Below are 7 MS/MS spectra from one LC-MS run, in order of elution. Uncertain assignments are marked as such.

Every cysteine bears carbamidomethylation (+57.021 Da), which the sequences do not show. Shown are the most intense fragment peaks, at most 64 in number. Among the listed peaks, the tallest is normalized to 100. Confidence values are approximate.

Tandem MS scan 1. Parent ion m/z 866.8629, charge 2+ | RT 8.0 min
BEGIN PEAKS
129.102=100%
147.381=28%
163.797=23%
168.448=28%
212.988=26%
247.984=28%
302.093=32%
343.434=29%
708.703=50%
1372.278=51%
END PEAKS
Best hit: KCDEETEFTCTANK
Chance of being right: 60%
Neutral mass: 1731.711 Da
Annotated peaks: y1-H2O (129.102)

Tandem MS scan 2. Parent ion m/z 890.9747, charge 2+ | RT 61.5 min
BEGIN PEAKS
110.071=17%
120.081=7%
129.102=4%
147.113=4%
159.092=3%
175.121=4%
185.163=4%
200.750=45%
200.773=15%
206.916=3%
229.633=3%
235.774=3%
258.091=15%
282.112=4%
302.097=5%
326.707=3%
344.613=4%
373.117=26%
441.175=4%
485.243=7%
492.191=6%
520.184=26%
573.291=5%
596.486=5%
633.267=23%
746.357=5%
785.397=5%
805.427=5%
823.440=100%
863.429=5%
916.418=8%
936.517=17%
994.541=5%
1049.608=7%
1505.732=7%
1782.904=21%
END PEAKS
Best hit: LVPCDFIIPIQSHNK
Chance of being right: 90%
Error: +0.4 ppm
Explained intensity: 58%
Protein: Glucose-6-phosphate isomerase (551154, A0A7M7RA26)
Neutral mass: 1779.935 Da
Stretches of unproven order: L1-F6, P9-Q11, S12-N14
Annotated peaks: imm(H) (110.071); imm(F) (120.081); y1-H2O (129.102); y1 (147.113); a2 (185.163); PCD internal (373.117); y4 (485.243); PCDF internal (520.184); PCDFI internal (633.267); PCDFII internal (746.357); y7-H2O (805.427); y7 (823.440); y8 (936.517); y9 (1049.608)

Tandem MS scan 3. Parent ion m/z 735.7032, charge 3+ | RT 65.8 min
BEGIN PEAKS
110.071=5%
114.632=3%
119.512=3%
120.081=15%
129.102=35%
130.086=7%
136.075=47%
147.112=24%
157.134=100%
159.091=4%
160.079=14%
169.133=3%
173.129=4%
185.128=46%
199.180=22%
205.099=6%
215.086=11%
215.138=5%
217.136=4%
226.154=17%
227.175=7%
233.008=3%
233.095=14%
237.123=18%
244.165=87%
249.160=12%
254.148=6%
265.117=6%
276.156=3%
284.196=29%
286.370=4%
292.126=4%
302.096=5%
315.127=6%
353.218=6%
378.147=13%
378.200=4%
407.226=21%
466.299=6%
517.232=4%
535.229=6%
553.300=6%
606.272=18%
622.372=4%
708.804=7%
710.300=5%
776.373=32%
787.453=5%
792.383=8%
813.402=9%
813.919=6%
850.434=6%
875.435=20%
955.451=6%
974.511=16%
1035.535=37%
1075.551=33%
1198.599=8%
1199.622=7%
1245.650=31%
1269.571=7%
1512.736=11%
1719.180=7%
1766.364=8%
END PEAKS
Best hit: AIMTYLADQYGKNDTLYPK
Chance of being right: 99%
Error: +2.5 ppm
Explained intensity: 57%
Protein: Glutathione S-transferase D1 isoform X1 (409490, A0A7M7GUY7)
Neutral mass: 2204.088 Da
Stretches of unproven order: A1-I2, M3-Y5, A7-Q9, G11-K12, N13-L16
Annotated peaks: y1-H2O (129.102); y1-NH3 (130.086); imm(Y) (136.075); y1 (147.112); a2 (157.134); b2 (185.128); MT-CO internal (205.099); MT-H2O internal (215.086); TL internal (215.138); y2-H2O (226.154); MT internal (233.095); TY-CO internal (237.123); y2 (244.165); TY internal (265.117); QY internal (292.126); ADQ internal (315.127); TYL internal (378.200); y3 (407.226); y14^2 (813.402); y7 (850.434); y9 (1035.535); y10 (1198.599); y13 (1512.736)

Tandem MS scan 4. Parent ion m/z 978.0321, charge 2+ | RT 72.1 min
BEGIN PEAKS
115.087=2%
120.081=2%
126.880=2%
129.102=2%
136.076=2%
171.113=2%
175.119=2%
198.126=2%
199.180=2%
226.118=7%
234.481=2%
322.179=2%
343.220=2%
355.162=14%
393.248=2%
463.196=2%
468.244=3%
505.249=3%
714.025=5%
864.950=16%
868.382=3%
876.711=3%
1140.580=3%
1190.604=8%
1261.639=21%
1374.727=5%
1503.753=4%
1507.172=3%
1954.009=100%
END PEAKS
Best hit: LLPQEIATIDKLDCGLR
Chance of being right: 90%
Error: -3.1 ppm
Explained intensity: 27%
Protein: tRNA (guanine(26)-N(2))-dimethyltransferase (LOC552018, A0A7M7GNJ2)
Neutral mass: 1954.050 Da
Stretches of unproven order: P3-Q4, T8-D13, C14-L16
Annotated peaks: y1 (175.119); a2 (199.180); y4 (505.249); y15^2 (864.950); y10 (1190.604); y11 (1261.639); y12 (1374.727); y13 (1503.753)

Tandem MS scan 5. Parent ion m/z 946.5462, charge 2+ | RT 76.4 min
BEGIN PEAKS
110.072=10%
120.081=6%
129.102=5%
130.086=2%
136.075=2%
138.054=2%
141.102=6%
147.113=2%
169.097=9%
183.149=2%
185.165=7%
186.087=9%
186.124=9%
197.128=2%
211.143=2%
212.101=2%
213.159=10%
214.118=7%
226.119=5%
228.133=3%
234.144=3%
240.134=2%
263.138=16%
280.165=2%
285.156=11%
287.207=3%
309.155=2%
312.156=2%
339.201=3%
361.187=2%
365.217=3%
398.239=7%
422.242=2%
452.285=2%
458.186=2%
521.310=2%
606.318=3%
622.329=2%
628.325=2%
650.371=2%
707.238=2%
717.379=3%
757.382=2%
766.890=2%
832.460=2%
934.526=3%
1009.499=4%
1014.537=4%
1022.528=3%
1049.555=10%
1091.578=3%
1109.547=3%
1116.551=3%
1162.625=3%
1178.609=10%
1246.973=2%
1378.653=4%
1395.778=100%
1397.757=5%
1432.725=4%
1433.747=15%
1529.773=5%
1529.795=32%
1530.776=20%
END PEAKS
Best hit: LVGQVPPAVQALTGVDISK
Chance of being right: 90%
Error: -0.0 ppm
Explained intensity: 37%
Protein: Flotillin-2 isoform X1 (726243, A0A7M7GX08)
Neutral mass: 1891.078 Da
Stretches of unproven order: L1-V2, G3-Q4, P6-I17
Annotated peaks: y1-H2O (129.102); y1-NH3 (130.086); y1 (147.113); a2 (185.165); b2 (213.159); y2 (234.144); VGQ internal (285.156); VPPA internal (365.217); b4 (398.239); y10-NH3 (1014.537); y14 (1395.778)

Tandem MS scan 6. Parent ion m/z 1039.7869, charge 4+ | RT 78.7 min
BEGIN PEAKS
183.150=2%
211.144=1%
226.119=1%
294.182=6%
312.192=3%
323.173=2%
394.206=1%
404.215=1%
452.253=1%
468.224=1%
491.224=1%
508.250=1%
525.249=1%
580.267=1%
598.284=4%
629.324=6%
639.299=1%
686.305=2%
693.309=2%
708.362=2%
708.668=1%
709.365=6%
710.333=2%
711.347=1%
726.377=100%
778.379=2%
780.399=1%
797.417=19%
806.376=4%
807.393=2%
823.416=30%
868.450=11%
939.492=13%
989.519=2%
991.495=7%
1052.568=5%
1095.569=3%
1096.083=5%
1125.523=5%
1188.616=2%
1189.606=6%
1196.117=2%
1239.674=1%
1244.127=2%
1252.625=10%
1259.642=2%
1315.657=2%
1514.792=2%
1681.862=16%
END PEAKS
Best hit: NPPQAMAIPAPTPVQQAVHIQGQEPLTASMLAAAPPQEQK
Chance of being right: 90%
Error: -1.4 ppm
Explained intensity: 82%
Protein: Polyadenylate-binding protein (LOC412602, A0A7M7LMV6)
Neutral mass: 4155.118 Da
Stretches of unproven order: N1-A5, P9-A10, P11-T12, P13-Q21, G22-E24, P25-M30, P36-Q37, E38-K40
Annotated peaks: IP-CO internal (183.150); IP internal (211.144); PQ internal (226.119); PLT-H2O internal (294.182); PLT internal (312.192); PPQ internal (323.173); PPQA internal (394.206); y3 (404.215); b5-NH3 (491.224); b5 (508.250); PPQAM internal (525.249); y5 (629.324); b6 (639.299); b7-NH3 (693.309); y6-H2O (708.362); y6-NH3 (709.365); b7 (710.333); y6 (726.377); y7-NH3 (780.399); y7 (797.417); b8-NH3 (806.376); b8 (823.416); y8 (868.450); y9 (939.492); b10 (991.495); y10 (1052.568); b21^2 (1095.569); b12 (1189.606); b24-NH3^2 (1244.127); b24^2 (1252.625)

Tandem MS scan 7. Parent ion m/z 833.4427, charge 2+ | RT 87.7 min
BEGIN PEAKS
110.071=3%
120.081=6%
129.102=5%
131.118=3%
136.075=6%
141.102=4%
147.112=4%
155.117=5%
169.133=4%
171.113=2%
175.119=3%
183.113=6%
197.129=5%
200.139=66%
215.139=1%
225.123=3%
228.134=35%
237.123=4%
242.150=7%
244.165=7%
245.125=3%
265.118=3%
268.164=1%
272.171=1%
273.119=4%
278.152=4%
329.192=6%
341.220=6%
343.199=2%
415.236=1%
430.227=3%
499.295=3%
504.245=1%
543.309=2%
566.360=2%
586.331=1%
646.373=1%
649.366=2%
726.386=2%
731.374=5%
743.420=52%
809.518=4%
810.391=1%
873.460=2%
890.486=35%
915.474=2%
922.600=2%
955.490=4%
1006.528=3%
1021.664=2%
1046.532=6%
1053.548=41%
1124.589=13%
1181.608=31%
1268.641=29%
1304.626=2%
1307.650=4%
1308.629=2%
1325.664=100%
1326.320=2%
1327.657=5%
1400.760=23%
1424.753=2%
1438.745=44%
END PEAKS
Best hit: NIIGSGAYFPFGIGPR
Chance of being right: 99%
Error: +2.0 ppm
Explained intensity: 77%
Protein: Cytochrome P450 9e2 (408452, A0A7M7R6F2)
Neutral mass: 1664.871 Da
Stretches of unproven order: N1-I2, P10-F11, G12-I13
Annotated peaks: imm(F) (120.081); imm(Y) (136.075); IG internal (171.113); y1 (175.119); a2 (200.139); b2 (228.134); IGP internal (268.164); y2 (272.171); GSGA internal (273.119); y3 (329.192); b3 (341.220); PFGI internal (415.236); y5 (499.295); y7-NH3 (726.386); y7 (743.420); y8-NH3 (873.460); y8 (890.486); y9 (1053.548); y10 (1124.589); y11 (1181.608); y12 (1268.641); y13-H2O (1307.650); y13-NH3 (1308.629); y13 (1325.664); y14 (1438.745)

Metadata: The sample derives from Apis mellifera. The protein sample was treated with trypsin for digestion. Which instrument? Q Exactive.